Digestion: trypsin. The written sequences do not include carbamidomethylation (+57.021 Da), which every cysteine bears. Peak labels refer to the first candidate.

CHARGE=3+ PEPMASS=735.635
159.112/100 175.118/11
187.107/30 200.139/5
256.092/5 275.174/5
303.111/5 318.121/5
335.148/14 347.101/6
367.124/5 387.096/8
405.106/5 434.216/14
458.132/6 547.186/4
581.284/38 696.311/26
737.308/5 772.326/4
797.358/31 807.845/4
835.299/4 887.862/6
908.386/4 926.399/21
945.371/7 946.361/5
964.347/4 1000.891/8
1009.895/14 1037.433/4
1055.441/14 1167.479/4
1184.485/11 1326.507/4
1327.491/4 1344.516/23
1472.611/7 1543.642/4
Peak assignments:
  159.112 a2
  175.118 y1
  187.107 b2
  200.139 AK internal
  303.111 CAA internal
  318.121 y2-NH3
  335.148 y2
  347.101 DCA internal
  387.096 EDC-H2O internal
  405.106 EDC internal
  434.216 y3
  581.284 y4
  696.311 y5
  772.326 y12^2
  797.358 y6
  807.845 y13^2
  887.862 y14^2
  908.386 y7-H2O
  926.399 y7
  945.371 y15^2
  1000.891 y16-H2O^2
  1009.895 y16^2
  1037.433 y8-H2O
  1055.441 y8
  1184.485 y9
  1326.507 y10-H2O
  1327.491 y10-NH3
  1344.516 y10
  1472.611 y11
  1543.642 y12
Proposed peptide: SVEDCAAKCEEETDFVCR
How sure: 99%
Other contenders: none
Elemental formula: C87H137N25O36S3 | Theoretical neutral mass: 2203.8820 Da | Intensity explained: 90% | Bond coverage: 16 of 17 | Observed mass: 2203.883 Da